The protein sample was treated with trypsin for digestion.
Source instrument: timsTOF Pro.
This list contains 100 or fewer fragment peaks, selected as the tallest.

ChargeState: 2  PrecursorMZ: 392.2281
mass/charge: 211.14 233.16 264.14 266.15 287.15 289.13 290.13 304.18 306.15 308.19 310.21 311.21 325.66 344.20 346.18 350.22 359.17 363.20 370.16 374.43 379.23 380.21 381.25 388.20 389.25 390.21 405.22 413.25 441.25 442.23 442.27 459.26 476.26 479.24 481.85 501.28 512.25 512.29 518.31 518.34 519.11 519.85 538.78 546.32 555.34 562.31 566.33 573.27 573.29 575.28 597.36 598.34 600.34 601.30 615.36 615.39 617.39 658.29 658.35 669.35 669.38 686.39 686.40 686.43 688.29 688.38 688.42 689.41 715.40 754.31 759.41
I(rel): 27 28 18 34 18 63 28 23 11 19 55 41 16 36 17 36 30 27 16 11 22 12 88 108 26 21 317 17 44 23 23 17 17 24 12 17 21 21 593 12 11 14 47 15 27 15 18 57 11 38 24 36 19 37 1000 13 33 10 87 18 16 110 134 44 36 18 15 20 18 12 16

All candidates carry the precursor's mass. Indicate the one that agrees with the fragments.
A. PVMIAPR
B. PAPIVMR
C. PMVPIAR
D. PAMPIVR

PAPIVMR (B). For the b and y ions, the match counts are 3 for A, 7 for B, 1 for C and 3 for D.

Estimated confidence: good
Fragment ions:
y5: 615.36
y4: 518.31
y3: 405.22
y6: 686.40
y3-NH3: 388.20
int(APIV): 381.25
y2-NH3: 289.13
int(PIVM): 441.25
y5-NH3: 598.34
b3: 266.15
int(PI): 211.14
b4: 379.23
y5^2: 308.19
y4-NH3: 501.28
y6-NH3: 669.38